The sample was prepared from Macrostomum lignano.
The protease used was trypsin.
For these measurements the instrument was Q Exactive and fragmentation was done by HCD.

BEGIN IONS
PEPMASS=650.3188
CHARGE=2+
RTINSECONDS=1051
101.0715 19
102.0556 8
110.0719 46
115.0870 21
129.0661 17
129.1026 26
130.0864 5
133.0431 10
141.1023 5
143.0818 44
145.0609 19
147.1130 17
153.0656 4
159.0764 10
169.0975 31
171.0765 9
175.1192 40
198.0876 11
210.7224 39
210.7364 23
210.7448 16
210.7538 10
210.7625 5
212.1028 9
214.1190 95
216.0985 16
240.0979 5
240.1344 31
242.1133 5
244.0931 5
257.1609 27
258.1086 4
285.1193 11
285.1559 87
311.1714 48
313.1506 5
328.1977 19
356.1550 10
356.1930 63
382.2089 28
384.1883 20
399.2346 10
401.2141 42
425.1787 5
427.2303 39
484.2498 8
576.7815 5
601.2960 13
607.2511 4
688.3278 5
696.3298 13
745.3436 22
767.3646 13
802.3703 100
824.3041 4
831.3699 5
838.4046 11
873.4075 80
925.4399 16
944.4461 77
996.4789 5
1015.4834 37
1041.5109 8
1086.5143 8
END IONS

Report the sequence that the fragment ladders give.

The precursor ion at m/z 650.3188 carries charge 2+, so its neutral mass is 1298.623 Da.

y series, C-terminal end first, starting from the mass of water plus a proton (19.018):
y1 175.1192: +156.1014 = R
y3 401.2141: +226.0949 = a gap, perhaps E + P
y5 601.2960: +200.0819 = a gap, perhaps A + E
y6 688.3278: +87.0318 = S
y7 745.3436: +57.0158 = G
y8 802.3703: +57.0267 = G
y9 873.4075: +71.0372 = A
y10 944.4461: +71.0386 = A
y11 1015.4834: +71.0373 = A
y12 1086.5143: +71.0309 = A
MH+ minus the last y ion: 213.12 = a gap, perhaps G + R, or N + V

b series, N-terminal residue first, counted from a proton (1.007):
b2 143.0818: +142.0745 = a gap consistent with A + A
b3 214.1190: +71.0372 = A
b4 285.1559: +71.0369 = A
b5 356.1930: +71.0371 = A
b6 427.2303: +71.0373 = A
b 996.4789: +569.2486 = a gap, left open
Whole peptide (MH+, less water) minus the last b ion: 285.14 = a gap, perhaps E + R, or V + W

Across the two ladders, b 996.4789 to the complement of y 401.2141: 97.06 = P
Across the two ladders, b 996.4789 to the complement of y 175.1192: 129.04 = E

What the steps support is (142.0745 Da)AAAAAGGS(200.0819 Da)PER; they leave the rest open.

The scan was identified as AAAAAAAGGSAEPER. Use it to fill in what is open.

- AA: calculated 142.074, observed 142.0745
- AE: calculated 200.080, observed 200.0819
The whole peptide comes to 1298.621 Da, against 1298.623 measured.

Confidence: very strong
Labelled peaks: int AG-CO 101.0715 | E immonium 102.0556 | a2 115.0870 | int AG 129.0661 | b2 143.0818 | int GS 145.0609 | int SA 159.0764 | y1 175.1192 | int GSA-H2O 198.0876 | b3 214.1190 | int GSA 216.0985 | a4 257.1609 | b4 285.1559 | a5 328.1977 | b5 356.1930 | y3-NH3 384.1883 | a6 399.2346 | y3 401.2141 | b6 427.2303 | y5 601.2960 | y6 688.3278 | y7 745.3436 | y8 802.3703 | y9 873.4075 | y10 944.4461 | b13 996.4789 | y11 1015.4834 | y12 1086.5143